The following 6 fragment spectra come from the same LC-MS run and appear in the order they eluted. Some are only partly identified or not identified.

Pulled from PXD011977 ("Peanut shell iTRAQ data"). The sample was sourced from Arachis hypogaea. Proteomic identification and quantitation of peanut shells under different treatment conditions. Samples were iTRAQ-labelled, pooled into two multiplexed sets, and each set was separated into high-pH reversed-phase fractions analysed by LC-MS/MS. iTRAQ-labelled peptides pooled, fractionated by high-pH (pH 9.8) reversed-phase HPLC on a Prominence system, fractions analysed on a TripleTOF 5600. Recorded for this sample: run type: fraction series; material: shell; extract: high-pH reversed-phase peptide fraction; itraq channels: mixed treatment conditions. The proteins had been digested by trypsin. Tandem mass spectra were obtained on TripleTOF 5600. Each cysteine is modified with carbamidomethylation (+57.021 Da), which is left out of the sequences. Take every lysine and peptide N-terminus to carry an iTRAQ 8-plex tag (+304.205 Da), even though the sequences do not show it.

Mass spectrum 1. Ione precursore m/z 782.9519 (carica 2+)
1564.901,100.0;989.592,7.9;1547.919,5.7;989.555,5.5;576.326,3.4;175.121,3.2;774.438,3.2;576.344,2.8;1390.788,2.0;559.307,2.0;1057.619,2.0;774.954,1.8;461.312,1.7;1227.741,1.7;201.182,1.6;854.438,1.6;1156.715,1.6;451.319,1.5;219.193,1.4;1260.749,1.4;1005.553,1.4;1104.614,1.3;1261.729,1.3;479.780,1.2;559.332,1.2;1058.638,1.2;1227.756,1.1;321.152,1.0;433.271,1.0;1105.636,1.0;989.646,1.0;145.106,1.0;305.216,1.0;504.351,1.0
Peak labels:
mz,ion
175.121,y1+ +R
989.592,y9+
1104.614,y10+ +D
461.312,b1+ +R
576.344,b2+ +D
774.438,b4+ +PT
479.780,b6++ +LA
1057.619,b7+ +V
1156.715,b8+ +V
1227.741,b9+ +A
1390.788,b10+ +Y
321.152,y2-NH3+
559.307,b2-NH3+
305.216,tag ion
Match: RDPTLAVVAYR (firm, 99%)
Formula: C63[13C]7H117N20[15N]O19
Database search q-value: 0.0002

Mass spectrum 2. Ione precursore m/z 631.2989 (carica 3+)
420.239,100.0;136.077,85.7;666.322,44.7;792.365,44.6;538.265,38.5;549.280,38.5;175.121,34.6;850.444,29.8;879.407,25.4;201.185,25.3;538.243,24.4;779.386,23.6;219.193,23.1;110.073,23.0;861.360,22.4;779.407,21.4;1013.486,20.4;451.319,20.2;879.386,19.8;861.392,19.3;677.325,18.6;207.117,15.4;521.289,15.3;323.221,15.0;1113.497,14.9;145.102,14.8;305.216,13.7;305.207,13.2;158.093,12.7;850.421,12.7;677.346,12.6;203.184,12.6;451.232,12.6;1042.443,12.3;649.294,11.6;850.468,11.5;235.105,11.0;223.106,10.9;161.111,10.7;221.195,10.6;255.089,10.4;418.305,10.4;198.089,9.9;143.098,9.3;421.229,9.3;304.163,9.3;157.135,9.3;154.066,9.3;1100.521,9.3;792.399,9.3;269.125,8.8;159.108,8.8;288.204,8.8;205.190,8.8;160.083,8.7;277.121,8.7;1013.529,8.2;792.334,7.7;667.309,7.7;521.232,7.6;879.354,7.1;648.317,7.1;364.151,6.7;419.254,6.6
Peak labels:
mz,ion
175.121,y1+ +R
304.163,y2+ +E
451.232,y3+ +F
538.265,y4+ +S
666.322,y5+ +Q
779.407,y6+ +I
850.444,y7+ +A
1013.486,y8+ +Y
1100.521,y9+ +S
420.239,b1+ +D
549.280,b2+ +E
677.346,b3+ +Q
792.365,b4+ +D
879.407,b5+ +S
1042.443,b6+ +Y
1113.497,b7+ +A
158.093,y1-NH3+
521.232,y4-NH3+
648.317,y5-H2O+
649.294,y5-NH3+
861.392,b5-H2O+
521.289,a2+
277.121,internal-FE
364.151,internal-SFE
136.077,Y immonium
Match: DEQDSYAIQSFER (firm, 99%)
Formula: C74[13C]7H122N21[15N]O30
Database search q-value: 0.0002

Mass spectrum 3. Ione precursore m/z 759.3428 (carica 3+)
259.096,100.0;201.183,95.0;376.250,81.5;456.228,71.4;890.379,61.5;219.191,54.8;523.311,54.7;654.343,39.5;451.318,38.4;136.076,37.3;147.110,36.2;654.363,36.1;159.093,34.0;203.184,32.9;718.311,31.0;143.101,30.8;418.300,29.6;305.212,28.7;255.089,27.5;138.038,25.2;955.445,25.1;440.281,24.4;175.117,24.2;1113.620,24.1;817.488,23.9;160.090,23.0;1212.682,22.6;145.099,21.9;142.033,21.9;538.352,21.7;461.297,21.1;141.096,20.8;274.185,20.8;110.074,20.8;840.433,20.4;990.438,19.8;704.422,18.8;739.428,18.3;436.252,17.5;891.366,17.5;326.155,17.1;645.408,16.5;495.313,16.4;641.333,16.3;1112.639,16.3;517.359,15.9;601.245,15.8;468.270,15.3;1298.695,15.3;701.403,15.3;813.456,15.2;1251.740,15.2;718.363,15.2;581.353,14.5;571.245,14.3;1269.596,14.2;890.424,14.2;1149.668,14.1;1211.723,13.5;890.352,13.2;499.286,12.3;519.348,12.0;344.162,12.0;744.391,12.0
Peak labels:
mz,ion
175.117,y1+ +R
456.228,y4+ +GHS
571.245,y5+ +D
718.311,y6+ +F
890.379,y8+ +GD
376.250,b1+ +A
523.311,b2+ +F
654.363,b3+ +M
840.433,b4+ +W
955.445,b5+ +D
1269.596,b9-H2O+
495.313,a2+
159.093,W immonium
305.212,tag ion
Match: AFMWDSGSTVGDFDGHSR (good, 90%)
Formula: C92[13C]7H142N27[15N]O32S
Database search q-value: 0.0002

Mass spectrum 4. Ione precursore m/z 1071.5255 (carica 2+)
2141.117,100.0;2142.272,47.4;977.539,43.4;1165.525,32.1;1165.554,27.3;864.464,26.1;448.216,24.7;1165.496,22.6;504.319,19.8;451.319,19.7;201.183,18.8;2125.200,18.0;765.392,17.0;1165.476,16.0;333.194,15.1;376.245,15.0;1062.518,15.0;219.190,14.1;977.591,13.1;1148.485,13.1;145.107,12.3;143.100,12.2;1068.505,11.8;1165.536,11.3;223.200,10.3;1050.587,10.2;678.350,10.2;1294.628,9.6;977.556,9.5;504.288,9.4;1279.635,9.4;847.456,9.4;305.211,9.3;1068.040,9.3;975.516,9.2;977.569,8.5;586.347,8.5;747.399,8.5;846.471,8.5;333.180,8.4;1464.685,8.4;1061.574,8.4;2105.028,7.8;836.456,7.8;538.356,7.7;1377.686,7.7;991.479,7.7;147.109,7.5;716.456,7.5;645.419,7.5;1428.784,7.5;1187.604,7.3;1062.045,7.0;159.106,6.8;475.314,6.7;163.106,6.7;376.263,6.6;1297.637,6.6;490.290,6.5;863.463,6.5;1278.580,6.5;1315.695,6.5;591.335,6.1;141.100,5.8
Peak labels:
mz,ion
333.194,y3+ +SAR
448.216,y4+ +D
1165.525,y10+
1278.580,y11+ +L
1377.686,y12+ +V
1464.685,y13+ +S
376.245,b1+ +A
591.335,b3+ +QS
765.392,b5+ +SS
864.464,b6+ +V
977.556,b7+ +L
1148.485,y10-NH3+
747.399,b5-H2O+
846.471,b6-H2O+
847.456,b6-NH3+
1062.518,precursor-H2O++
305.211,tag ion
Match: AQSSSVLPPNFFDDSAR (firm, 99%)
Formula: C87[13C]7H144N25[15N]O31
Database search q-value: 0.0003

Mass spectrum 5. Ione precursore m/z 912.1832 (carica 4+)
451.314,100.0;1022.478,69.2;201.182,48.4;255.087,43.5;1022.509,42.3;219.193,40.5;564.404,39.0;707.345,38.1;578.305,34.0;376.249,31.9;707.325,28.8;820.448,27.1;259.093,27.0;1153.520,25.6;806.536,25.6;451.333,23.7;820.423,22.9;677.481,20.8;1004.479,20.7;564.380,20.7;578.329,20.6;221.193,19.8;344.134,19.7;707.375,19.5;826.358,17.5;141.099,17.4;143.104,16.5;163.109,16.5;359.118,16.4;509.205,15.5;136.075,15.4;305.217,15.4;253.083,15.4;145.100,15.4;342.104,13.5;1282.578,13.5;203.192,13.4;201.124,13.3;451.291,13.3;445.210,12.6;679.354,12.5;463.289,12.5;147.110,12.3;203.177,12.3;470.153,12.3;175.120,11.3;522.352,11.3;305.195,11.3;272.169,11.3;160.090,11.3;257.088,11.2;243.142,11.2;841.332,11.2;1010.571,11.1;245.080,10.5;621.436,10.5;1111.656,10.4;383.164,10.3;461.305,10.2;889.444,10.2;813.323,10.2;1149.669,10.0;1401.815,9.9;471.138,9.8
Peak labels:
mz,ion
451.314,y1+ +K
564.404,y2+ +L
677.481,y3+ +L
806.536,y4+ +E
1149.669,y7+ +DDL
376.249,b1+ +A
463.289,b2+ +S
578.305,b3+ +D
707.345,b4+ +E
820.423,b5+ +L
1022.509,b7+ +SD
889.444,b6-H2O+
1004.479,b7-H2O+
679.354,a4+
359.118,internal-NDE
Match: ASDELSDM(ox)QTNGVNNDEVEQDDLELLK (good, 90%)
Formula: C136[13C]14H245N39[15N]2O61S
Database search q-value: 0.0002
Organism: Arachis hypogaea

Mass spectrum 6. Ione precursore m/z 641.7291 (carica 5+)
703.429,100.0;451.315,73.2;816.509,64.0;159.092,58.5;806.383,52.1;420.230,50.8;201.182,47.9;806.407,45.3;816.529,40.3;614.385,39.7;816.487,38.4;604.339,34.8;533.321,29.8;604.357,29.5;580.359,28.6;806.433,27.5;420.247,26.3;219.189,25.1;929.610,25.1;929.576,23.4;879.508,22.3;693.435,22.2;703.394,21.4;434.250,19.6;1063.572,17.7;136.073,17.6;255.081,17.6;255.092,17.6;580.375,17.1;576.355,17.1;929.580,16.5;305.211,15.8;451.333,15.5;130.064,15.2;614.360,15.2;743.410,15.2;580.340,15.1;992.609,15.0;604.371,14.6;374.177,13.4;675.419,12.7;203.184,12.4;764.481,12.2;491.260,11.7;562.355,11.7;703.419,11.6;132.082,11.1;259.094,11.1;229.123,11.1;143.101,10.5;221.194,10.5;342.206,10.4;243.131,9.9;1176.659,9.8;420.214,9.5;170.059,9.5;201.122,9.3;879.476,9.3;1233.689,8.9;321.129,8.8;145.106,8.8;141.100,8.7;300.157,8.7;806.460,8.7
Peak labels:
mz,ion
451.315,y1+ +K
614.385,y2+ +Y
743.410,y3+ +E
420.247,b1+ +D
533.321,b2+ +L
806.407,b5+ +TGD
1063.572,b8+ +ISG
1176.659,b9+ +L
136.073,Y immonium
159.092,W immonium
305.211,tag ion
Match: DLTGDISGLGPFELEALQDWEYK (tentative, 45%) / DLTGDISGLGPFEIEALQDWEYK (tentative, 45%)
Probably co-isolated: EGLVLLIDAIEK, charge 3, m/z 641.06; its peaks: y2+ 580.359, b4+ 703.429, y4+ 764.481, b5+ 816.509, y5+ 879.508